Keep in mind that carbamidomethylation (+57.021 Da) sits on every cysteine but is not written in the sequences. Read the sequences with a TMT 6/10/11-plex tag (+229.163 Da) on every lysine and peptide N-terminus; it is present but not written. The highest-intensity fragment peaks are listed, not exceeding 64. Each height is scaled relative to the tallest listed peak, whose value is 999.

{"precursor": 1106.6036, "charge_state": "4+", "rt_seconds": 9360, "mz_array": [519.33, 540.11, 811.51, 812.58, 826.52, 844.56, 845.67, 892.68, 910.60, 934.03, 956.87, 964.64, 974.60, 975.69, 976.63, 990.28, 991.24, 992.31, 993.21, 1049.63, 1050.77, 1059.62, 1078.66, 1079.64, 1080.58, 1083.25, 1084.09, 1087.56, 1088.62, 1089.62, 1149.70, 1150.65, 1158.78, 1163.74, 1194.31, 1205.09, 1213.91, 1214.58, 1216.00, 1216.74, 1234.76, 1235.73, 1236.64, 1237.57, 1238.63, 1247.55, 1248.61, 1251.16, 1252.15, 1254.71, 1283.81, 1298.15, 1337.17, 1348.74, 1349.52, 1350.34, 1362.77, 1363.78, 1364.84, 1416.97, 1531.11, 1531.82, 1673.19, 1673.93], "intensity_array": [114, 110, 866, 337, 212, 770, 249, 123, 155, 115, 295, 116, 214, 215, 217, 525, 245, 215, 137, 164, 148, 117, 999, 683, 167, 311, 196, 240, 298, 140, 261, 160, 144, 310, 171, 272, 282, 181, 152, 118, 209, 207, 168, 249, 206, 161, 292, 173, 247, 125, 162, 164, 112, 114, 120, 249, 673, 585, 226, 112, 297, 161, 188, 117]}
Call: DILATTPPPVQPPILTITCPTFGDWAQ(deam)LAPAVPGLQGALR - 25%; else DILATTPPPVQ(deam)PPILTITCPTFGDWAQLAPAVPGLQGALR - 10%
Precursor neutral mass: 4422.385 Da
Identified fragments, assuming the first: 811.51 -> y8, 910.60 -> y9, 1078.66 -> y11, 1149.70 -> y12, 1083.25 -> y21²⁺, 1163.74 -> y22²⁺, 844.56 -> b6, 1234.76 -> b10, 1362.77 -> b11, 826.52 -> b6-H2O, 1216.74 -> b10-H2O, 812.58 -> y8 iso1, 845.67 -> b6 iso1, 1079.64 -> y11 iso1, 1150.65 -> y12 iso1, 1363.78 -> b11 iso1

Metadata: The biological material was derived from Homo sapiens. Enzyme used for proteolysis: trypsin. Tandem mass spectra were obtained on Orbitrap Fusion Lumos by means of CID fragmentation. The fragment scans are low resolution (about ±0.5 m/z).